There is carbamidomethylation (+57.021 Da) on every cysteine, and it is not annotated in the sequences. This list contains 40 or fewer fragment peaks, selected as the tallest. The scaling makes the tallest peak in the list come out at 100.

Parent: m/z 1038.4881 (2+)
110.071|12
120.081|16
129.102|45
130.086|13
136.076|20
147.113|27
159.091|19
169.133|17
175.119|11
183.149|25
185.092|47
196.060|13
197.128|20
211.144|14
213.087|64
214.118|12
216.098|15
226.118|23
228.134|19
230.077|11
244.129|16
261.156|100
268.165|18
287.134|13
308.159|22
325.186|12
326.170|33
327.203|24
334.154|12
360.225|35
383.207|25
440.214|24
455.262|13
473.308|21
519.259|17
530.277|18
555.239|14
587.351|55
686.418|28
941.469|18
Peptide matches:
1. DPINDGGQW[+31.9898]DM[+15.9949]IVNLVNK - 80%
Precursor neutral mass: 2074.962 Da
Marked peaks:
110.071|12 [none]
120.081|16 [none]
129.102|45 [y1-H2O]
130.086|13 [y1-NH3]
136.076|20 [none]
147.113|27 [y1]
159.091|19 [imm. W]
169.133|17 [none]
175.119|11 [none]
183.149|25 [internal PI-CO]
185.092|47 [a2]
196.060|13 [none]
197.128|20 [none]
211.144|14 [internal PI]
213.087|64 [b2]
214.118|12 [internal VN]
216.098|15 [none]
226.118|23 [none]
228.134|19 [internal IN]
230.077|11 [internal ND]
244.129|16 [y2-NH3]
261.156|100 [y2]
268.165|18 [none]
287.134|13 [none]
308.159|22 [b3-H2O]
325.186|12 [internal PIN]
326.170|33 [b3]
327.203|24 [internal IVN]
334.154|12 [none]
360.225|35 [y3]
383.207|25 [none]
440.214|24 [b4]
455.262|13 [none]
473.308|21 [y4]
519.259|17 [none]
530.277|18 [none]
555.239|14 [b5]
587.351|55 [y5]
686.418|28 [y6]
941.469|18 [none]

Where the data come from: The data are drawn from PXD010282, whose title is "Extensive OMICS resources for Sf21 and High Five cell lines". The study covers Spodoptera frugiperda and Trichoplusia ni. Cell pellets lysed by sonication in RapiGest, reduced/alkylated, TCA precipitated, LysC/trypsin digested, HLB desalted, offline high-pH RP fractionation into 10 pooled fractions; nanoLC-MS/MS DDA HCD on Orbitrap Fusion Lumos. Conditions of this sample: strain: Sf21; material: cells; extract: tryptic peptides, high pH reversed-phase prefractionated; method: MaxQuant Andromeda peak list, HCD FTMS. Proteins were cut into peptides with trypsin. Processing: isotope clusters collapsed and converted to charge 1; other peaks left as measured.